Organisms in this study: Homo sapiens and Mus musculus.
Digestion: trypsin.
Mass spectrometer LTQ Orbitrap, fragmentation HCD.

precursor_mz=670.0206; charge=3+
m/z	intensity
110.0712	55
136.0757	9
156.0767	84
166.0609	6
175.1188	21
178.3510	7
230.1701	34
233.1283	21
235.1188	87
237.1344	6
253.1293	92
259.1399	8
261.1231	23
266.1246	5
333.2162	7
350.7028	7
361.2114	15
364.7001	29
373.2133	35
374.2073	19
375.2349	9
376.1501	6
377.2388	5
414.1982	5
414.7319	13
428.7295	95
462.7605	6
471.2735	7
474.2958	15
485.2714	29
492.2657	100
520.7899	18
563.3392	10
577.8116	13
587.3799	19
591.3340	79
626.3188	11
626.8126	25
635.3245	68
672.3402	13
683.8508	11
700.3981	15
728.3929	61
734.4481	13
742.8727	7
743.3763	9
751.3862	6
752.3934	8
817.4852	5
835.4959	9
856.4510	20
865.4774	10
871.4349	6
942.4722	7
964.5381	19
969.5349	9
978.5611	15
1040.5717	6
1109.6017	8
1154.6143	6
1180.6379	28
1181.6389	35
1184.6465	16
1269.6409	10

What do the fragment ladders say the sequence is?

The precursor appears at m/z 670.0206 with charge 3+; its neutral mass is 2007.040 Da.

For the b series, read from the N-terminus and start from a proton (1.007):
b1 377.2388: +376.2315 = F with the terminal +229.16
b2 492.2657: +115.0269 = D
b3 591.3340: +99.0683 = V
b4 728.3929: +137.0589 = H
b5 856.4510: +128.0581 = Q
b6 969.5349: +113.0839 = L/I
b7 1040.5717: +71.0368 = A
b8 1154.6143: +114.0426 = N
b9 1269.6409: +115.0266 = D
Remaining mass between the last b ion and MH+ - H2O: 720.40 = unidentified residues

Putting the steps together: (tmt)-FDVHQLAND<720.40>. This is not a full sequence. Leu and Ile weigh the same, so both are written L.

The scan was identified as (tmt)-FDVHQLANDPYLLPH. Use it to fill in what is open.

720.40: PYLLPH, 720.396 by calculation
Peptide mass: 2007.042 Da (calculated).

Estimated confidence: 99%
What each peak is:
| m/z | ion |
|---|---|
| 110.07 | imm(H) |
| 136.08 | imm(Y) |
| 156.08 | y1 |
| 230.17 | tag ion |
| 233.13 | internal PY-CO |
| 235.12 | y2-H2O |
| 237.13 | internal VH |
| 253.13 | y2 |
| 261.12 | internal PY |
| 266.12 | internal HQ |
| 364.70 | b4++ |
| 374.21 | internal PYL |
| 376.15 | internal DPY |
| 377.24 | b1 |
| 414.20 | internal LAND |
| 428.73 | b5++ |
| 485.27 | b6++ |
| 492.27 | b2 |
| 520.79 | b7++ |
| 563.34 | a3 |
| 577.81 | b8++ |
| 591.33 | b3 |
| 626.32 | b9-H2O++ |
| 626.81 | b9-NH3++ |
| 635.32 | b9++ |
| 683.85 | b10++ |
| 700.40 | a4 |
| 728.39 | b4 |
| 856.45 | b5 |
| 969.53 | b6 |
| 1040.57 | b7 |
| 1154.61 | b8 |
| 1269.64 | b9 |